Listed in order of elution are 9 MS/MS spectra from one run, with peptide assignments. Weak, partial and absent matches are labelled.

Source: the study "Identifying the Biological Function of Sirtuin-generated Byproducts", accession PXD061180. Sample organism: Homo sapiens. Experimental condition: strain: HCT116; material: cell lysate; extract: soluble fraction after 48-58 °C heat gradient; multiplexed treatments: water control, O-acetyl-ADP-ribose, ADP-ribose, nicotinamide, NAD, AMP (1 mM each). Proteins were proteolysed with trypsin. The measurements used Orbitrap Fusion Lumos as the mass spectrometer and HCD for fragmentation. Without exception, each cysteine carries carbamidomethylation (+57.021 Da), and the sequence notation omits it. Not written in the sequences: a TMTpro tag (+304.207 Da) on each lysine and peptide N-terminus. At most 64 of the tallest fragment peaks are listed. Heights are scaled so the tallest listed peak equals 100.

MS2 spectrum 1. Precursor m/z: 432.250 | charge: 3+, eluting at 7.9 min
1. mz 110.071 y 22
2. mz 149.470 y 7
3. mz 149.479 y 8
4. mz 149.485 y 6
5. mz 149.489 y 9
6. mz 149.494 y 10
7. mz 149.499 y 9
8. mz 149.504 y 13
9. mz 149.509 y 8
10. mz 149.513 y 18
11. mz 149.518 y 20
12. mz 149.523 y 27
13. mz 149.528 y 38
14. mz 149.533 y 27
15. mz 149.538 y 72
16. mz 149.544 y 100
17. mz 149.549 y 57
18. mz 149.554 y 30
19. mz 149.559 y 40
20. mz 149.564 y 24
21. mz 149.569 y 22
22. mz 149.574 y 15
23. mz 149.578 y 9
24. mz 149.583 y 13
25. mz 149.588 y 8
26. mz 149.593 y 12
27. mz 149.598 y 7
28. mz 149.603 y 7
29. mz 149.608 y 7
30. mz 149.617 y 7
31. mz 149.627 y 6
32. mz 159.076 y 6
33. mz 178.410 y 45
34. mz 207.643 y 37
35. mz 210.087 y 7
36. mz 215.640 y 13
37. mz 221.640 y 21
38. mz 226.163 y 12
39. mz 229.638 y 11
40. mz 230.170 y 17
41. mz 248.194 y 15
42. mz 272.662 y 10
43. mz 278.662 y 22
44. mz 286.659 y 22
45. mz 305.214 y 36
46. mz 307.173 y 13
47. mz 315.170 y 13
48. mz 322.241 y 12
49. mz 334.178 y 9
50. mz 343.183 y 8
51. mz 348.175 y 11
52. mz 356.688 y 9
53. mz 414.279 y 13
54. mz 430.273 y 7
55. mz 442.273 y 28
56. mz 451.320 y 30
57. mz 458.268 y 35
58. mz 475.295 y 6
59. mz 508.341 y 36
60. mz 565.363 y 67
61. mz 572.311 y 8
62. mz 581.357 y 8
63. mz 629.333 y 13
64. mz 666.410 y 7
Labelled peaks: 110.07 = imm. H | 226.16 = y(1)^2 | 229.64 = b(1)^2 | 286.66 = b(2)^2 | 305.21 = intact tag | 315.17 = b(3)^2 | 356.69 = b(4)-H2O^2 | 430.27 = a(1) | 451.32 = y(1) | 458.27 = b(1) | 508.34 = y(2) | 565.36 = y(3) | 572.31 = b(2) | 629.33 = b(3) | 666.41 = y(4)
Possible peptides:
  H[Oxidation]NGTGGK: 0.70

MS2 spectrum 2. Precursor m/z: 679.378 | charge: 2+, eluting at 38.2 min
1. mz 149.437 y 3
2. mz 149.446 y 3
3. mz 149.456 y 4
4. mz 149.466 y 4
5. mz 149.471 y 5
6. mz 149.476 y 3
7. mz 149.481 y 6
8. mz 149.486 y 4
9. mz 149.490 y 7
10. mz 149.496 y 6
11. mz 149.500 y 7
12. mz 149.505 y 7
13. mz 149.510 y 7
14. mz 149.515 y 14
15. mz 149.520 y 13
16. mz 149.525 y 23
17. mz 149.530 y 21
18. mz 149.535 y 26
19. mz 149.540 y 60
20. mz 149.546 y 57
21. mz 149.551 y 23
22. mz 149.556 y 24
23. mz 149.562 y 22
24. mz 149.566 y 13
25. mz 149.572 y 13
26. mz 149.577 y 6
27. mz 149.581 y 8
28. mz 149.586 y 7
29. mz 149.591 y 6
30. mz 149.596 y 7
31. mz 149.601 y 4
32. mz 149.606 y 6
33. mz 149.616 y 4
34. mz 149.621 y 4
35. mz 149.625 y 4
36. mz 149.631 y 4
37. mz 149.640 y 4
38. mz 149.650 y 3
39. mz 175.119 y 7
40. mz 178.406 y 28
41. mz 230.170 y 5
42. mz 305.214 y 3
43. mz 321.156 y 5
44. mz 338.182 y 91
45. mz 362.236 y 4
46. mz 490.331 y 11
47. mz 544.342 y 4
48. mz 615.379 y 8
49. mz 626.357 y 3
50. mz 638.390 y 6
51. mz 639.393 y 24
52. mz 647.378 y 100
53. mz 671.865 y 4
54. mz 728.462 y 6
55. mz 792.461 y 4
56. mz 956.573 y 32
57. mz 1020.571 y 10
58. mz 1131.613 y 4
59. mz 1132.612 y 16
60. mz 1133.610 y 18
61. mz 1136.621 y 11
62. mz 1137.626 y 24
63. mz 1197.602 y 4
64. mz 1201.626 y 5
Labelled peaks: 175.12 = y(1) | 305.21 = intact tag | 321.16 = y(2)-NH3 | 338.18 = y(2) | 362.24 = b(1) | 544.34 = b(3)-CH4SO | 615.38 = b(4)-CH4SO | 647.38 = precursor-CH4SO^2 | 728.46 = b(5)-CH4SO | 792.46 = b(5) | 956.57 = b(7)-CH4SO | 1020.57 = b(7)
Possible peptides:
  GM[Oxidation]VALLDYR: 0.45

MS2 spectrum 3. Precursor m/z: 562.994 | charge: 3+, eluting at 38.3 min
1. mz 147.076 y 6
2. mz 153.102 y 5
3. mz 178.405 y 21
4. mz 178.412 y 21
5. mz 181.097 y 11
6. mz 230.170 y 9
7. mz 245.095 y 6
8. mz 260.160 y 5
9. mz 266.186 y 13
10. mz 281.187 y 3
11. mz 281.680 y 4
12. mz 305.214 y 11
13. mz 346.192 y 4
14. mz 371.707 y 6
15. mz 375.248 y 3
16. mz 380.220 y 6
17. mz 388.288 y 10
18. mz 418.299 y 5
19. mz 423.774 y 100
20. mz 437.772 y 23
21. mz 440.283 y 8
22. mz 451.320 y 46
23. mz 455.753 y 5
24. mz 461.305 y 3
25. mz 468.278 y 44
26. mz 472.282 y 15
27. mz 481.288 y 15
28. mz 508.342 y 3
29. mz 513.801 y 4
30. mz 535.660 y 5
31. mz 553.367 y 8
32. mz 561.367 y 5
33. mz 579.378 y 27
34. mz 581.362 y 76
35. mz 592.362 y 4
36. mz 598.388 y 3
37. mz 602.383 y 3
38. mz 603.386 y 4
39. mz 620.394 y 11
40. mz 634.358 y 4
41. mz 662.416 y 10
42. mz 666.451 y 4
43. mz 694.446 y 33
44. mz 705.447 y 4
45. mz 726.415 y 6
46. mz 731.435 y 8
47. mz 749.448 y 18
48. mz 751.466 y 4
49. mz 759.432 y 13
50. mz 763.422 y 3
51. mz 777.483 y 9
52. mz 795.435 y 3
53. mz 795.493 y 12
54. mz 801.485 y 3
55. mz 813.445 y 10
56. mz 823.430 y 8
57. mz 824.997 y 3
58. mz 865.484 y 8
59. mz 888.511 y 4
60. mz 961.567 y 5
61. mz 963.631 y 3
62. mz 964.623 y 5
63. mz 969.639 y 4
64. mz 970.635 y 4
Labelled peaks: 281.68 = y(2)-NH3^2 | 305.21 = intact tag | 440.28 = a(1) | 451.32 = y(1) | 455.75 = y(5)^2 | 468.28 = b(1) | 553.37 = a(2) | 561.37 = y(2)-H2O | 579.38 = y(2) | 581.36 = b(2) | 662.42 = y(3)-CH4SO | 666.45 = a(3) | 694.45 = b(3) | 726.42 = y(3) | 749.45 = y(4)-CH4SO | 777.48 = b(4) | 795.44 = y(4)-H2O | 813.45 = y(4) | 961.57 = b(6)
Possible peptides:
  YLLT[Dehydrated]PSM[Oxidation]QK: 0.85
Chemical formula: C65[13C]14H129N13[15N]4O20S; Bond coverage: 8 of 8

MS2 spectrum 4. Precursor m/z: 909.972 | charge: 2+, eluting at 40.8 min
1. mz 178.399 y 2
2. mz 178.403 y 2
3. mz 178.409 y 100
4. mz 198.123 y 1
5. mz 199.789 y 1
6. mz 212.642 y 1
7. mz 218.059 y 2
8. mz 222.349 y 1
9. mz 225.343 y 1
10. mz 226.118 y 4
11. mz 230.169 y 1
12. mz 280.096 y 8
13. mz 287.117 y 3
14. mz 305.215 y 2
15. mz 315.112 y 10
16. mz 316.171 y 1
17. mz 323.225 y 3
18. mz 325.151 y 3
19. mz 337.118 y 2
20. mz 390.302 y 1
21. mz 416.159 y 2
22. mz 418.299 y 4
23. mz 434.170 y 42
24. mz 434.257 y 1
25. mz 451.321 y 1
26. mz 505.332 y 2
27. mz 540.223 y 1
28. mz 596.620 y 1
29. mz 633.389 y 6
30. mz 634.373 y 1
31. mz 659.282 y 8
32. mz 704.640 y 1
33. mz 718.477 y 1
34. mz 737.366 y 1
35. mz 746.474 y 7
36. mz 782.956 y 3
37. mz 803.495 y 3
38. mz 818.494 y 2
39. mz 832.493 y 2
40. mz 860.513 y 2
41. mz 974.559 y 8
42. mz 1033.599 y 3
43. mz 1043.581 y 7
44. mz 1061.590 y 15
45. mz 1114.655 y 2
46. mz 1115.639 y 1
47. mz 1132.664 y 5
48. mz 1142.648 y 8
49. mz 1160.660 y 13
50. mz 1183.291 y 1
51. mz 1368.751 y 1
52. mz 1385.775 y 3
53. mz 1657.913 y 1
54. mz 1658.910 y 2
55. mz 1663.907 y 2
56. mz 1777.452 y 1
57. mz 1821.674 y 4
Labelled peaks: 198.12 = internal PQ-CO | 218.06 = internal GC | 226.12 = internal PQ | 280.10 = y(2) | 305.22 = intact tag | 315.11 = internal PGC | 337.12 = y(3) | 390.30 = a(1) | 416.16 = y(4)-H2O | 418.30 = b(1) | 434.17 = y(4) | 505.33 = b(2) | 540.22 = internal PQPGC | 633.39 = b(3) | 659.28 = y(6) | 718.48 = a(4) | 746.47 = b(4) | 803.50 = b(5) | 860.51 = b(6) | 974.56 = b(7) | 1033.60 = a(8) | 1043.58 = b(8)-H2O | 1061.59 = b(8) | 1132.66 = a(9) | 1142.65 = b(9)-H2O | 1160.66 = b(9) | 1368.75 = b(11)-NH3 | 1385.78 = b(11)
Possible peptides:
  LSQLGGNSVPQPGCT: 0.99
Chemical formula: C70[13C]7H128N20[15N]2O26S; Bond coverage: 12 of 14

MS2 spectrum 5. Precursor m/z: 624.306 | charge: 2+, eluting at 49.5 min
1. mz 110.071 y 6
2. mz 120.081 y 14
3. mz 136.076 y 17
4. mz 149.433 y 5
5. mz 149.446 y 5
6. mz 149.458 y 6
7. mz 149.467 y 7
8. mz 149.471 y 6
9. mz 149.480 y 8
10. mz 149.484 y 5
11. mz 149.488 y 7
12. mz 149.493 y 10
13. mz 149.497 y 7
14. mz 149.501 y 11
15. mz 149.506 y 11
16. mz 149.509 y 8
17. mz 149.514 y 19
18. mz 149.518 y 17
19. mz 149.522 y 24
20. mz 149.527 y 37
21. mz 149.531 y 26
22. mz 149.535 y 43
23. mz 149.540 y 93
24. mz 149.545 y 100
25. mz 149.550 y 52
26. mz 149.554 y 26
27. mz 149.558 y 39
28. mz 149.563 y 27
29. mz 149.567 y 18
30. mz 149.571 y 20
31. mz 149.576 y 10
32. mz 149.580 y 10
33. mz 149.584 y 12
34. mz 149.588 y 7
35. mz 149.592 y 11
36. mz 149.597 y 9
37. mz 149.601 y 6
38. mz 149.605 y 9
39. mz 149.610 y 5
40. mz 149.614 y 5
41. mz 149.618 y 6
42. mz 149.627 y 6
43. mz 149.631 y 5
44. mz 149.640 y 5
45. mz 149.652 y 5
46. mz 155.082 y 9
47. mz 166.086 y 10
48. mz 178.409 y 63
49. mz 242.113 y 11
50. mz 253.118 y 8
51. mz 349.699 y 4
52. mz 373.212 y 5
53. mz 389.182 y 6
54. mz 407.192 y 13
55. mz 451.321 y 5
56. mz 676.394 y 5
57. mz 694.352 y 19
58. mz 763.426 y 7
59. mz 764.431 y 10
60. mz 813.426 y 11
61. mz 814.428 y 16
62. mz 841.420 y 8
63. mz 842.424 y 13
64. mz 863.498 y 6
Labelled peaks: 120.08 = imm. F | 166.09 = y(1) | 253.12 = y(2) | 389.18 = y(4)-H2O | 407.19 = y(4) | 694.35 = b(4) | 813.43 = a(5) | 841.42 = b(5)
Possible peptides:
  TCAGFPGSF: 0.60

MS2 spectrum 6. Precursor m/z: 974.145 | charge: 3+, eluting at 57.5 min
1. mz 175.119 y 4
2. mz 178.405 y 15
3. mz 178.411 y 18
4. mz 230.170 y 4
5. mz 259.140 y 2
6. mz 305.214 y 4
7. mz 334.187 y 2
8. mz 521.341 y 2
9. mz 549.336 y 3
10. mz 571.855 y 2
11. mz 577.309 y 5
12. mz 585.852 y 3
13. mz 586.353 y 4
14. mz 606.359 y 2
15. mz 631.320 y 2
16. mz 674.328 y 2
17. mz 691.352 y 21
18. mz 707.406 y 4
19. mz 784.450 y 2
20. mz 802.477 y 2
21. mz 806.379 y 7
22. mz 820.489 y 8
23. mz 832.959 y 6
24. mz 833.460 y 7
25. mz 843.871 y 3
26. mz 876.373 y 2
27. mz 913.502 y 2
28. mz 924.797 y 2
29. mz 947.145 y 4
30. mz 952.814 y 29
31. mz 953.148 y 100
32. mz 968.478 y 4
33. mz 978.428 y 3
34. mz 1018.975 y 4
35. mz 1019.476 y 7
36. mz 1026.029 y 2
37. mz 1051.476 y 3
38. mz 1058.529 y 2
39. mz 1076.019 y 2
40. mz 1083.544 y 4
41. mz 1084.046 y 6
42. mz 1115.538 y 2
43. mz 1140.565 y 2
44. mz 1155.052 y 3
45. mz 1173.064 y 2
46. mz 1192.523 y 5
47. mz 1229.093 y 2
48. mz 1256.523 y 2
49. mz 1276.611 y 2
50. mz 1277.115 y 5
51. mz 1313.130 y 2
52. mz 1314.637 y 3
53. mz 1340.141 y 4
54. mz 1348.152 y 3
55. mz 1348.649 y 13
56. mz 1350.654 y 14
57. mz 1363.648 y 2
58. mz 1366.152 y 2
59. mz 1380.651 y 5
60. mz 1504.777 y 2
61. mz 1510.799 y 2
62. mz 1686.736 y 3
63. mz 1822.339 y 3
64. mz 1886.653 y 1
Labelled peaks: 175.12 = y(1) | 259.14 = y(2)-NH3 | 305.21 = intact tag | 521.34 = a(2) | 549.34 = b(2) | 577.31 = y(5) | 585.85 = b(8)^2 | 586.35 = b(8)^2 M+1 | 606.36 = b(3) | 674.33 = y(6)-NH3 | 691.35 = y(6) | 707.41 = b(4) | 802.48 = b(5)-H2O | 806.38 = y(7) | 820.49 = b(5) | 832.96 = b(13)^2 | 833.46 = b(13)^2 M+1 | 952.81 = precursor-CH4SO^3 | 968.48 = precursor-NH3^3 | 1115.54 = b(18)^2 | 1192.52 = y(11)-CH4SO | 1256.52 = y(11) | 1686.74 = y(16)-CH4SO
Possible peptides:
  PFGTLPPRPPGQDTSM[Oxidation]DDNPFGTR: 0.90
Chemical formula: C121[13C]7H195N33[15N]2O41S; Bond coverage: 10 of 23

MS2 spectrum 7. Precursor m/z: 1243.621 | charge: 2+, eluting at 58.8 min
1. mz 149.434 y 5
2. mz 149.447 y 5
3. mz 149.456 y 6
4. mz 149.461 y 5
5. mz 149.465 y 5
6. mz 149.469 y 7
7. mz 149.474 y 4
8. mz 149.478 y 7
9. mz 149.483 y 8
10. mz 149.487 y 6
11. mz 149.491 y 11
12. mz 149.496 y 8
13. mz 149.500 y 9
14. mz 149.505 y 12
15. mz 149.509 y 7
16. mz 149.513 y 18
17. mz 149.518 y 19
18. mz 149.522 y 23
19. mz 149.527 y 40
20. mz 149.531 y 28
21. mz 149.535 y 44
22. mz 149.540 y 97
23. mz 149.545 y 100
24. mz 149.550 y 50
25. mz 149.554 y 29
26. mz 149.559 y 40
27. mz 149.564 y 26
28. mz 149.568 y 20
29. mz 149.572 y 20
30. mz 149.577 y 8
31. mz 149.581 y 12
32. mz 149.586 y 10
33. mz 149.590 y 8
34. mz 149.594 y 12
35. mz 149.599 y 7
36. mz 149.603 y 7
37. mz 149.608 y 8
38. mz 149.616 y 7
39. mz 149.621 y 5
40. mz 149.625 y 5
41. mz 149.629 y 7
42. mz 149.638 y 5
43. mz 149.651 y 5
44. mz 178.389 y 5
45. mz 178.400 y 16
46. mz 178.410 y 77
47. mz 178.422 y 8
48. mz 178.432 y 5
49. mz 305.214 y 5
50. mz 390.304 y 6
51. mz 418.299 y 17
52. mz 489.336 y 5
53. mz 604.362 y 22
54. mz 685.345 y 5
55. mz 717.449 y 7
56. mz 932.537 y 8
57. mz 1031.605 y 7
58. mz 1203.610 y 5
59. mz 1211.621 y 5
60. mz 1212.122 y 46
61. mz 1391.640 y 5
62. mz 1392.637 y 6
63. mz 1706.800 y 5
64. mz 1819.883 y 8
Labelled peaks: 305.21 = intact tag | 390.30 = a(1) | 418.30 = b(1) | 489.34 = b(2) | 604.36 = b(3) | 685.35 = y(6)-CH4SO | 717.45 = b(4) | 932.54 = b(6) | 1031.61 = b(7) | 1211.62 = precursor-CH4SO^2 | 1391.64 = y(12)-CH4SO | 1392.64 = y(12)-CH4SO M+1
Possible peptides:
  IADISQVYTQNAEM[Oxidation]RPLGC: 0.45

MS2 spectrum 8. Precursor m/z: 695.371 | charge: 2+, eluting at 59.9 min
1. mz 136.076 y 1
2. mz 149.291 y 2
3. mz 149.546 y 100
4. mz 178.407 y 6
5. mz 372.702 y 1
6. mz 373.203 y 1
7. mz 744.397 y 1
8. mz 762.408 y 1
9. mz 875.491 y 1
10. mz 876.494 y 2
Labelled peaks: 136.08 = imm. Y | 744.40 = b(5)-H2O | 762.41 = b(5) | 875.49 = b(6)
Possible peptides:
  NANASLVYSF: 0.60

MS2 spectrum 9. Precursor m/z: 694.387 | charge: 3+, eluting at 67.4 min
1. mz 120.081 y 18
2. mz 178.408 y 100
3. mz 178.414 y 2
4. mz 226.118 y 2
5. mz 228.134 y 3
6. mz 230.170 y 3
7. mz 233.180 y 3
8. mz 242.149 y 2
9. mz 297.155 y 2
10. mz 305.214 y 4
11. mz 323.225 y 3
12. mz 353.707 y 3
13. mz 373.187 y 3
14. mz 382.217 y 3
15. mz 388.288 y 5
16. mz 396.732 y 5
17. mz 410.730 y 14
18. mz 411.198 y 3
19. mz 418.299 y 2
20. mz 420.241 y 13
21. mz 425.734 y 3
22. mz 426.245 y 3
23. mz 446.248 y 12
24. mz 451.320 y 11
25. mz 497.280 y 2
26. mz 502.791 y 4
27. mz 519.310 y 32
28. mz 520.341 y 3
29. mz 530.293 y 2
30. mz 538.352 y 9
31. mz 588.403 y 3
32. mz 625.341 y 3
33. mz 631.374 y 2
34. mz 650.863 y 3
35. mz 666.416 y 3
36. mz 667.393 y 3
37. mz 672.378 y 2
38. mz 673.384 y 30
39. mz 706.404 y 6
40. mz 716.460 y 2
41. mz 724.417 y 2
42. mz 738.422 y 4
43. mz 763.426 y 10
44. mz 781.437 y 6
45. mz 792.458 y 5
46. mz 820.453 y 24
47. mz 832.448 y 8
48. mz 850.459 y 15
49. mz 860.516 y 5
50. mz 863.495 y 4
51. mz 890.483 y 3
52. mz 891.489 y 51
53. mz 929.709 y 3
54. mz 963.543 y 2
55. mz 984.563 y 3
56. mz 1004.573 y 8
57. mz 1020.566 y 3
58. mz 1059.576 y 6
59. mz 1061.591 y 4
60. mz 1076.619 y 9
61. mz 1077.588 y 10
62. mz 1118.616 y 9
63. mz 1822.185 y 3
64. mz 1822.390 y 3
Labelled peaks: 120.08 = imm. F | 228.13 = internal IGG | 242.15 = internal AIG | 297.16 = internal GGLS[Dehydrated] | 305.21 = intact tag | 353.71 = y(4)-H2O^2 | 373.19 = internal PGFA | 382.22 = y(5)-H2O^2 | 420.24 = b(1) | 425.73 = y(6)^2 | 451.32 = y(1) | 519.31 = b(2) | 520.34 = y(2)-H2O | 530.29 = y(9)-H2O^2 | 538.35 = y(2) | 667.39 = y(3) | 673.38 = b(4) | 706.40 = y(4)-H2O | 724.42 = y(4) | 763.43 = y(5)-H2O | 781.44 = y(5) | 792.46 = a(5) | 820.45 = b(5) | 832.45 = y(6)-H2O | 850.46 = y(6) | 863.50 = a(6) | 891.49 = b(6) | 963.54 = y(7) | 1004.57 = b(7) | 1020.57 = y(8) | 1059.58 = y(9)-H2O | 1061.59 = b(8) | 1077.59 = y(9) | 1118.62 = b(9)
Possible peptides:
  DVPGFAIGGLS[Dehydrated]GGESK: 0.80
  DVPGFAIGGLSGGE[Dehydrated]SK: 0.10
The doubt is over which residue is modified.